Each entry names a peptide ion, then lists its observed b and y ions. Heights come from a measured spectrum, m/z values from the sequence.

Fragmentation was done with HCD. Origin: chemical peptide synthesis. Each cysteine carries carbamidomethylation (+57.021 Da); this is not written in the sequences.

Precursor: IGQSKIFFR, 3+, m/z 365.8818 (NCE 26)
171.113|3.0 (b2);175.119|3.0 (y1);322.187|5.0 (y2);355.721|2.0 (y5++);399.237|8.0 (y6++);463.266|3.0 (y7++)
469.256|21.0 (y3);491.777|100.0 (y8++);514.298|3.0 (b5);582.340|18.0 (y4);710.435|6.0 (y5);797.467|17.0 (y6)

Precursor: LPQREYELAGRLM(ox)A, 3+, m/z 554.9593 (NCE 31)
211.144|5.0 (b2);237.090|2.0 (y2);312.677|2.0 (b5++);317.671|6.0 (y6++);350.174|1.0 (y3);374.213|6.0 (y7++)
394.208|6.0 (b6++);458.730|49.0 (b7++);506.276|3.0 (y4);515.272|7.0 (b8++);550.790|2.0 (b9++);563.297|47.0 (y5)
624.346|3.0 (b5);634.334|69.0 (y6);657.352|3.0 (b11++);662.838|7.0 (y11++);726.867|37.0 (y12++);747.418|28.0 (y7)
775.393|100.0 (y13++);787.410|8.0 (b6);876.461|6.0 (y8);916.452|31.0 (b7);1029.536|4.0 (b8)

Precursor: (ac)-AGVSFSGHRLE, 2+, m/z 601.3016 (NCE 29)
171.076|6.0 (b2);261.145|3.0 (y2);270.145|39.0 (b3);349.683|7.0 (y6++);357.177|20.0 (b4);417.246|10.0 (y3)
423.217|12.0 (y7++);466.733|35.0 (y8++);471.233|10.0 (b9++);504.245|1.0 (b5);516.267|7.0 (y9++);527.775|8.0 (b10++)
544.778|21.0 (y10++);554.305|10.0 (y4);591.277|1.0 (b6);611.326|26.0 (y5);698.358|52.0 (y6);785.358|4.0 (b8)
845.426|34.0 (y7);932.458|100.0 (y8);941.459|3.0 (b9);1031.527|2.0 (y9);1088.548|3.0 (y10)

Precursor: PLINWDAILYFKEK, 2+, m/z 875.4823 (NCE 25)
147.113|6.0 (y1);211.144|100.0 (b2);276.155|17.0 (y2);324.228|52.0 (b3);404.250|26.0 (y3);438.271|38.0 (b4)
551.319|35.0 (y4);624.350|25.0 (b5);656.850|5.0 (y10++);713.872|18.0 (y11++);714.382|45.0 (y5);739.377|37.0 (b6)
770.414|100.0 (y12++);802.430|24.0 (b13++);810.414|14.0 (b7);826.956|25.0 (y13++);827.466|54.0 (y6);923.499|25.0 (b8)
940.550|19.0 (y7);1011.587|41.0 (y8);1036.583|22.0 (b9);1126.614|62.0 (y9);1199.646|15.0 (b10);1312.694|50.0 (y10)
1346.714|7.0 (b11);1426.737|98.0 (y11);1474.809|3.0 (b12);1539.821|47.0 (y12);1652.905|4.0 (y13)

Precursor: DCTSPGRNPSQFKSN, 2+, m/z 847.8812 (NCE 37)
133.061|78.0 (y1);220.093|17.0 (y2);276.065|100.0 (b2);348.188|68.0 (y3);377.113|23.0 (b3);444.685|6.0 (b8++)
464.145|4.0 (b4);495.256|25.0 (y4);536.727|4.0 (b10++);616.313|15.0 (y11++);623.315|4.0 (y5);659.829|4.0 (y12++)
710.347|8.0 (y6);774.320|35.0 (b7);781.854|44.0 (b14++);790.368|9.0 (y14++);807.400|12.0 (y7);888.363|50.0 (b8)
1072.448|29.0 (b10);1200.506|58.0 (b11);1231.618|38.0 (y11);1318.650|7.0 (y12);1347.575|17.0 (b12)

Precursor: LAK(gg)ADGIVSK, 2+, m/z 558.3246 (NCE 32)
147.113|21.0 (y1);185.128|10.0 (b2);234.145|37.0 (y2);333.213|15.0 (y3);427.266|38.0 (b3);466.264|37.0 (y8++)
498.303|9.0 (b4);501.783|31.0 (y9++);503.319|16.0 (y5);618.346|62.0 (y6);670.352|5.0 (b6);689.383|100.0 (y7)
783.436|5.0 (b7);882.504|6.0 (b8);931.521|23.0 (y8);1002.558|14.0 (y9)